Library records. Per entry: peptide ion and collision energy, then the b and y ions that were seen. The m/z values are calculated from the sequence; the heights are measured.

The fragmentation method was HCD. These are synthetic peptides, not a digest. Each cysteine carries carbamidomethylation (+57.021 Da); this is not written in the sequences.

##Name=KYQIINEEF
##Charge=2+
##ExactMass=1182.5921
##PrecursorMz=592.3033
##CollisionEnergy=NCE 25
       m/z  intensity assignment
--------------------------------
   166.086        100         y1
   292.166          4         b2
   295.129         13         y2
   323.700          2       b5++
   380.721          3       b6++
   420.224         18         b3
   424.171          5         y3
   445.243         15       b7++
   509.764          4       b8++
   533.308         38         b4
   538.214         13         y4
   646.392         67         b5
   651.298          7         y5
   760.435         26         b6
   764.383          4         y6
   889.478         63         b7
   892.441          1         y7
  1018.520         86         b8
END

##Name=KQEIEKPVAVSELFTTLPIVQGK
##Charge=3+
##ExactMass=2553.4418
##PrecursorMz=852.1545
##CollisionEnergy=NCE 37
       m/z  intensity assignment
--------------------------------
   147.113          5         y1
   204.134         15         y2
   257.161          6         b2
   321.203          3       y6++
   332.193         28         y3
   386.203          9         b3
   427.243          2       b7++
   431.261         39         y4
   476.777          3       b8++
   499.287         12         b4
   512.295          7       b9++
   544.345          4         y5
   561.830          3      b10++
   605.346          4      b11++
   628.330         17         b5
   641.398        100         y6
   669.867         10      b12++
   726.409          7      b13++
   754.482         16         y7
   756.425         18         b6
   766.440          1      y14++
   799.943          2      b14++
   853.478          2         b7
   855.530         13         y8
   952.546          7         b8
   956.578         19         y9
  1023.583          6         b9
  1103.646         13        y10
  1122.652          7        b10
  1209.684          1        b11
  1216.730          3        y11
  1338.726          3        b12
  1432.805          2        y13
  1451.810          2        b13
END

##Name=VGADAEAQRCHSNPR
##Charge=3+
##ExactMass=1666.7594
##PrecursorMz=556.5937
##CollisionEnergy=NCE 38
       m/z  intensity assignment
--------------------------------
   157.097         21         b2
   175.119          3         y1
   228.134          3         b3
   272.172          7         y2
   343.161          2         b4
   386.215          2         y3
   463.722          2       y7++
   473.247          5         y4
   527.752          4       y8++
   563.270         19       y9++
   610.306          3         y5
   627.791         13      y10++
   663.310         49      y11++
   720.823         27      y12++
   756.342         20      y13++
   770.336          5         y6
   784.853        100      y14++
END

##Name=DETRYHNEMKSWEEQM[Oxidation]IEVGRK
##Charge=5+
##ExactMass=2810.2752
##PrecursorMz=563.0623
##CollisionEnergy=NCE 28
       m/z  intensity assignment
--------------------------------
   147.113         12         y1
   230.156         15       y4++
   245.077          9         b2
   294.677          4       y5++
   360.235         38         y3
   401.678         14       b6++
   424.737          5       y7++
   458.699         13       b7++
   459.304         96         y4
   503.245          4     y12+++
   523.220         14       b8++
   553.287          7       y9++
   569.579         13     b13+++
   588.346        100         y5
   588.741          5       b9++
   612.593         32     b14+++
   617.808         19      y10++
   652.788          9      b10++
   655.279         79     b15+++
   665.289         10         b5
   670.652         10     y16+++
   696.304          7      b11++
   701.430         20         y6
   704.291         47     b16+++
   802.348          6         b6
   853.865          8      b13++
   918.386         11      b14++
   982.416         12      b15++
END

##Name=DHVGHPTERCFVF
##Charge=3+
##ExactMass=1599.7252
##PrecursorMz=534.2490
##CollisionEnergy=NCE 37
       m/z  intensity assignment
--------------------------------
   166.086        100         y1
   253.093         95         b2
   265.155          5         y2
   273.625          9       b5++
   322.151         15       b6++
   352.162         30         b3
   409.183         19         b4
   437.196         12       b8++
   515.247          3       b9++
   546.242         21         b5
   572.254          2         y4
   595.262          9      b10++
   668.796          6      b11++
   674.827          2      y11++
   728.355          4         y5
   857.397          8         y6
   958.445         12         y7
  1055.498         24         y8
END

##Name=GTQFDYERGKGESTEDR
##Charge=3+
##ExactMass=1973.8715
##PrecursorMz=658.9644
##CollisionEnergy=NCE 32
       m/z  intensity assignment
--------------------------------
   159.076         14         b2
   175.119         28         y1
   287.135          7         b3
   290.146         13         y2
   419.188          2         y3
   434.203          1         b4
   520.236          3         y4
   567.779         11      y10++
   607.268         13         y5
   620.291          1      b11++
   632.300          9      y11++
   684.813          1      b12++
   713.831         42      y12++
   736.311          3         y6
   771.345         60      y13++
   793.332         17         y7
   843.374          1      b15++
   844.879        100      y14++
   900.887         29      b16++
   908.908         32      y15++
   978.449          3         y9
END